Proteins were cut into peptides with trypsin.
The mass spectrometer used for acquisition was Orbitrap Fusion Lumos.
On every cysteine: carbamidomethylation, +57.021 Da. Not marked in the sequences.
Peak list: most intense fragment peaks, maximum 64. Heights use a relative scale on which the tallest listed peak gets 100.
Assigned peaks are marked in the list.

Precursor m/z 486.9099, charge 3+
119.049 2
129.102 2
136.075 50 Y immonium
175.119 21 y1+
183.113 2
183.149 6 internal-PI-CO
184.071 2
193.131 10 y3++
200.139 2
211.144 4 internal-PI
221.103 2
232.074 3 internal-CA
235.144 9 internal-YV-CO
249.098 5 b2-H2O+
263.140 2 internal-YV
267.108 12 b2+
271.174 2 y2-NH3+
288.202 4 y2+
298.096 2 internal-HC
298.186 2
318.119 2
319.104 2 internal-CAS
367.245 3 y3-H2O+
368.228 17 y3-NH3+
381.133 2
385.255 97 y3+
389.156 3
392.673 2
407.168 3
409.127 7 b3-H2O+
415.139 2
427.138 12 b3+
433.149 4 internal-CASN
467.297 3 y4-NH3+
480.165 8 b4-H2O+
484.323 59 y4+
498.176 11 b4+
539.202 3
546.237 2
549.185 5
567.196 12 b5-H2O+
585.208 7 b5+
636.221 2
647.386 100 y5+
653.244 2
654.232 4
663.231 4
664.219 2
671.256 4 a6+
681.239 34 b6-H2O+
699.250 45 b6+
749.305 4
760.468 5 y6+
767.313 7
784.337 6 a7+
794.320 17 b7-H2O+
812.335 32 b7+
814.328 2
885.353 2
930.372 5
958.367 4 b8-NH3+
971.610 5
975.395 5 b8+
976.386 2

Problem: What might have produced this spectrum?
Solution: EHCASNIYVPIR
Conf.: secure, 99%

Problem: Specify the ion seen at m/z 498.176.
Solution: Identity of m/z 498.176: b4+ - the first 4 residues (EHCA), charge 1+.

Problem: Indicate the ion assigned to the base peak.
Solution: The signal at m/z 647.386 corresponds to y5+, namely the last 5 residues (YVPIR), charge 1+.

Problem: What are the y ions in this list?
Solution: y1, y2, y3, y4, y5 and y6.

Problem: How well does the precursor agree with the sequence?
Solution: Error -0.5 ppm vs. calculated m/z 486.9101.